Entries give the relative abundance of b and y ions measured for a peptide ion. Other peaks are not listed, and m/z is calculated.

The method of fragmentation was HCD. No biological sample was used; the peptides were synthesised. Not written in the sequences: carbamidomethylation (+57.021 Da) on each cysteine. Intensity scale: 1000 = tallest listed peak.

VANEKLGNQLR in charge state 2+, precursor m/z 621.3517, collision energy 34
171.113:28 (b2)
175.119:200 (y1)
285.156:125 (b3)
328.192:41 (b6^2)
350.709:14 (y6^2)
416.262:53 (y3)
530.305:1000 (y4)
542.293:32 (b5)
655.377:5 (b6)
700.410:305 (y6)
712.399:27 (b7)
826.442:3 (b8)
957.548:198 (y8)
1067.584:5 (b10)

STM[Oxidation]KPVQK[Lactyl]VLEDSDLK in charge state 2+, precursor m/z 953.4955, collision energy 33
147.113:209 (y1)
189.087:59 (b2)
260.197:398 (y2)
336.122:93 (b3)
375.224:70 (y3)
462.256:258 (y4)
464.217:39 (b4)
494.760:30 (b8^2)
544.294:12 (b9^2)
561.270:20 (b5)
577.283:161 (y5)
600.836:12 (b10^2)
660.339:38 (b6)
706.325:166 (y6)
721.891:69 (y12^2)
785.938:121 (y13^2)
788.397:42 (b7)
819.409:295 (y7)
918.478:204 (y8)
988.513:51 (b8)
1087.582:76 (b9)
1118.594:168 (y9)
1200.666:37 (b10)
1246.652:120 (y10)
1329.708:23 (b11)
1345.721:66 (y11)
1442.774:1000 (y12)
1570.869:73 (y13)
1646.794:49 (b14)

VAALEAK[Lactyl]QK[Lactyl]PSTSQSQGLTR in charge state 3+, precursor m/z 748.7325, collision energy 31
171.113:409 (b2)
175.119:189 (y1)
242.150:365 (b3)
276.167:152 (y2)
287.669:5 (y5^2)
331.185:34 (y6^2)
355.234:93 (b4)
389.251:24 (y3)
395.214:44 (y7^2)
438.730:18 (y8^2)
446.272:161 (y4)
484.277:124 (b5)
532.770:6 (y10^2)
542.306:78 (b9^2)
555.314:114 (b6)
574.331:140 (y5)
581.297:348 (y11^2)
590.832:18 (b10^2)
661.363:420 (y6)
681.355:152 (y12^2)
728.388:10 (b13^2)
745.384:28 (y13^2)
755.430:123 (b7)
789.421:152 (y7)
876.453:347 (y8)
883.488:197 (b8)
928.473:27 (b17^2)
945.482:6 (y16^2)
977.501:209 (y9)
1035.539:46 (b19^2)
1064.533:123 (y10)
1083.604:164 (b9)
1161.586:1000 (y11)
1180.657:7 (b10)
1361.702:42 (y12)

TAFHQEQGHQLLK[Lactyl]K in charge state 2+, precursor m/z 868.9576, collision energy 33
147.113:133 (y1)
347.229:1000 (y2)
457.219:367 (b4)
460.313:243 (y3)
518.733:222 (b9^2)
573.397:232 (y4)
582.763:647 (b10^2)
639.305:394 (b11^2)
695.847:156 (b12^2)
709.381:371 (y11^2)
895.536:249 (y7)
1152.637:193 (y9)
1164.518:175 (b10)

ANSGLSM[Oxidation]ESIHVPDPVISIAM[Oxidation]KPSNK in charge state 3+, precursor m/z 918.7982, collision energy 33
147.113:321 (y1)
186.087:553 (b2)
261.156:96 (y2)
273.119:208 (b3)
330.141:142 (b4)
443.225:168 (b5)
445.241:1000 (y4)
496.266:137 (y9^2)
573.336:280 (y5)
650.868:294 (y12^2)
720.371:377 (y6)
756.908:437 (y14^2)
791.408:516 (y7)
806.442:93 (y15^2)
904.492:316 (y8)
991.524:832 (y9)
1104.608:593 (y10)
1143.510:198 (b11)
1156.585:213 (y21^2)
1242.578:246 (b12)
1300.729:336 (y12)
1454.658:177 (b14)
1512.809:678 (y14)

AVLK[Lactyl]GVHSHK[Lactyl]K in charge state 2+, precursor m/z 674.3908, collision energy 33
171.113:620 (b2)
284.197:135 (b3)
347.229:457 (y2)
484.288:142 (y3)
532.796:401 (y8^2)
571.320:361 (y4)
589.338:583 (y9^2)
601.338:225 (b10^2)
708.379:514 (y5)
864.469:1000 (y7)
1064.585:533 (y8)
1177.669:560 (y9)

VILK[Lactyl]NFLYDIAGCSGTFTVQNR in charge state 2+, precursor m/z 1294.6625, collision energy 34
175.119:1000 (y1)
213.160:593 (b2)
289.162:209 (y2)
326.244:153 (b3)
417.220:583 (y3)
516.289:190 (y4)
526.360:250 (b4)
617.337:387 (y5)
764.405:259 (y6)
787.471:235 (b6)
922.474:161 (y8)
1226.558:192 (y11)

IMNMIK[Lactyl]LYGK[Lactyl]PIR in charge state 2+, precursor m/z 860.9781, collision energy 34
175.119:277 (y1)
245.132:175 (b2)
288.203:67 (y2)
359.175:627 (b3)
385.256:348 (y3)
490.215:132 (b4)
585.372:95 (y4)
603.299:22 (b5)
642.393:404 (y5)
803.415:30 (b6)
805.457:607 (y6)
918.541:632 (y7)
1118.657:1000 (y8)
1231.741:423 (y9)
1362.781:162 (y10)
1476.824:199 (y11)
1607.865:22 (y12)

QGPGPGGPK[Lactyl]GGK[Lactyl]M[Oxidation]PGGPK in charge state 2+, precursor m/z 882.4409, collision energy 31
147.113:37 (y1)
244.166:277 (y2)
283.140:139 (b3)
301.187:123 (y3)
340.162:184 (b4)
358.208:67 (y4)
455.261:1000 (y5)
494.236:37 (b6)
551.257:46 (b7)
602.297:86 (y6)
607.316:420 (y11^2)
712.864:849 (y14^2)
789.901:805 (y16^2)
802.413:89 (y7)
859.434:103 (y8)
905.448:47 (b10)
916.456:870 (y9)
1213.625:331 (y11)
1270.646:559 (y12)
1327.667:21 (y13)
1424.720:94 (y14)
1481.742:244 (y15)

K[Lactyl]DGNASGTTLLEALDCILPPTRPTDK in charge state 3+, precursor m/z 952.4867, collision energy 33
147.113:86 (y1)
262.140:25 (y2)
316.150:115 (b2)
373.172:48 (b3)
407.725:23 (y7^2)
456.251:159 (y8^2)
460.240:37 (y4)
487.215:28 (b4)
558.252:76 (b5)
616.341:32 (y5)
630.309:35 (b12^2)
665.828:28 (b13^2)
717.389:29 (y6)
779.883:27 (b15^2)
814.442:157 (y7)
911.495:1000 (y8)
1024.579:236 (y9)
1137.663:53 (y10)
1259.611:28 (b12)
1330.649:35 (b13)
1831.874:33 (b17)

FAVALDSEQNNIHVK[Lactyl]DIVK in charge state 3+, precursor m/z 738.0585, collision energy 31
147.113:317 (y1)
219.113:1000 (b2)
246.181:130 (y2)
318.181:396 (b3)
359.265:78 (y3)
387.242:12 (y6^2)
389.218:186 (b4)
455.771:7 (y7^2)
474.292:143 (y4)
502.302:24 (b5)
512.313:5 (y8^2)
569.335:19 (y9^2)
626.356:64 (y10^2)
674.408:141 (y5)
690.386:95 (y11^2)
720.349:37 (b13^2)
754.907:57 (y12^2)
769.884:6 (b14^2)
773.477:160 (y6)
798.423:172 (y13^2)
833.404:9 (b8)
855.936:257 (y14^2)
869.942:6 (b15^2)
910.536:228 (y7)
912.479:239 (y15^2)
947.997:147 (y16^2)
997.531:39 (y17^2)
1023.620:56 (y8)
1033.050:6 (y18^2)
1075.505:1 (b10)
1137.663:69 (y9)
1251.706:68 (y10)
1379.764:26 (y11)
1508.807:2 (y12)
1595.839:24 (y13)
1710.866:8 (y14)